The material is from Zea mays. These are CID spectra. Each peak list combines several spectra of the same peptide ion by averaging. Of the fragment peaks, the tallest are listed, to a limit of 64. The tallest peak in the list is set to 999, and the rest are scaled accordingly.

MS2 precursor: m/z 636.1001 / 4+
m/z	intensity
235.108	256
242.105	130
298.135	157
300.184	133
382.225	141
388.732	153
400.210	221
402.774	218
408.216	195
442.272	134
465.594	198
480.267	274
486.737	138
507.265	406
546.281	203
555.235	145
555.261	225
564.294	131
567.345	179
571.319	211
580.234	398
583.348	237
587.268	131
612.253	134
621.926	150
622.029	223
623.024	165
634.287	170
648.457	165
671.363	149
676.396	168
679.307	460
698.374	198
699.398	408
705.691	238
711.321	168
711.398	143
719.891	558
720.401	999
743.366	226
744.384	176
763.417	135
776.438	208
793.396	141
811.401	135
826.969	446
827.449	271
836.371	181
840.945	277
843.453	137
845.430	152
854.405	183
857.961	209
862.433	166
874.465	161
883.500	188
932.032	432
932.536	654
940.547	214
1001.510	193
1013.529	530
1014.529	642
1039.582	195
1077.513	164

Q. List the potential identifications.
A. YAVMDVPITLPSLKPAFDKPNPK - 0.99

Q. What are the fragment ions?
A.
583.348	y5
698.374	y6
845.430	y7
1013.529	y9
507.265	y9++
571.319	y10++
671.363	y12++
719.891	y13++
480.267	y13+++
776.438	y14++
826.969	y15++
883.500	y16++
932.032	y17++
235.108	b2
580.234	b5
679.307	b6
827.449	y7-H2O
711.398	y13-NH3++
932.536	y17++ isotope
1014.529	y9 isotope

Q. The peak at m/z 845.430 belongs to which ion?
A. At m/z 845.430 the ion is y7, which denotes the last 7 residues (FDKPNPK), charge 1+.